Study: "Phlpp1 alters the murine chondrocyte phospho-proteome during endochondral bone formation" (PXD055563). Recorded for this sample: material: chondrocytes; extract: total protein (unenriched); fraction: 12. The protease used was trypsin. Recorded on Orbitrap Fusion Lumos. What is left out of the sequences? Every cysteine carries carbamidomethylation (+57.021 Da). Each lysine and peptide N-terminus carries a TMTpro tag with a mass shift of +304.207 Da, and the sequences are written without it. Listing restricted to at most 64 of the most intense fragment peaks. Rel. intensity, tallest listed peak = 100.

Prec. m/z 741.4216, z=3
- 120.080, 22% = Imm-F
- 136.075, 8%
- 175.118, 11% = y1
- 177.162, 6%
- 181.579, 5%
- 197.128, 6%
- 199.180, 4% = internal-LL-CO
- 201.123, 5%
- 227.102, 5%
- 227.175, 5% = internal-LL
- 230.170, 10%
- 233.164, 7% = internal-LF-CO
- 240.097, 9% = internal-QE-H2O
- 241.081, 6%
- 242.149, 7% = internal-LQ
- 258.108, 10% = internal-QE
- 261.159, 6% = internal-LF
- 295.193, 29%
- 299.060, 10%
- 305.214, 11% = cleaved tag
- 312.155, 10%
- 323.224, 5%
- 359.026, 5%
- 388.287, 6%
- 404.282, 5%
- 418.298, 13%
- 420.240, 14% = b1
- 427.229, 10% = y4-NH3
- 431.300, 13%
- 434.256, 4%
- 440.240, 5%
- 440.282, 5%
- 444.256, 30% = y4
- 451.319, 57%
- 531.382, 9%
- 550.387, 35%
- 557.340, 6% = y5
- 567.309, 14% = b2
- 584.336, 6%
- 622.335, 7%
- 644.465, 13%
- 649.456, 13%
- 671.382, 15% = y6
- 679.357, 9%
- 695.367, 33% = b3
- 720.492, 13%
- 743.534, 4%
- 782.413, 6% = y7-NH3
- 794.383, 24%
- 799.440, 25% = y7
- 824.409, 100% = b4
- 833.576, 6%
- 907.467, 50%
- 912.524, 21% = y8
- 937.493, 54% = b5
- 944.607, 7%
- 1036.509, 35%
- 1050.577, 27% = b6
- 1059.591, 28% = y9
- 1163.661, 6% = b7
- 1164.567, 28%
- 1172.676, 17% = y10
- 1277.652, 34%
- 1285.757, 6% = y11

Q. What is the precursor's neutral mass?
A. A neutral mass of 2221.243 Da follows from (m/z − 1.00728) × 3.

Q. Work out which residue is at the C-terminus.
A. It is arginine (R).

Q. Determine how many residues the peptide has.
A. 16 residues.

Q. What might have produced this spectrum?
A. DFQELLLFLQNLPTAR (firm)

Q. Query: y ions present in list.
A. y1, y4, y5, y6, y7, y8, y9, y10 and y11.

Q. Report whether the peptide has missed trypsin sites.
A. It has none.